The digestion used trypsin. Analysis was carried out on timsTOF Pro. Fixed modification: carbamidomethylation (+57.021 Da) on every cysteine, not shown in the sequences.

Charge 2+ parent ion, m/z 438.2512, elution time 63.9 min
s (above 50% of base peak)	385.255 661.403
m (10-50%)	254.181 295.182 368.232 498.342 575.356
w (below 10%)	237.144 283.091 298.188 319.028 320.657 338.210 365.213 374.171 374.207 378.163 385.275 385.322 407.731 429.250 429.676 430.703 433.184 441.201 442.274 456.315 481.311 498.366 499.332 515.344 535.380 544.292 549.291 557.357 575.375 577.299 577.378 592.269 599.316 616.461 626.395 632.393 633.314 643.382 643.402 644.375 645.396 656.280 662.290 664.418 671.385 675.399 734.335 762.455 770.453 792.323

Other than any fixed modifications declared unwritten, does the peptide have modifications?
None.

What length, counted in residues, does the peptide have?
It contains 7 residues.

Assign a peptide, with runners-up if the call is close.
DVYIPIR, fairly high

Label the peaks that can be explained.
661.403 -> y5, 385.255 -> y3, 368.232 -> y3-NH3, 498.342 -> y4, 378.163 -> b3, 429.250 -> prec-H2O++, 644.375 -> y5-NH3, 374.207 -> int(YIP), 481.311 -> y4-NH3

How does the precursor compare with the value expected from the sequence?
Calculation gives m/z 438.2529, hence an error of -3.9 ppm.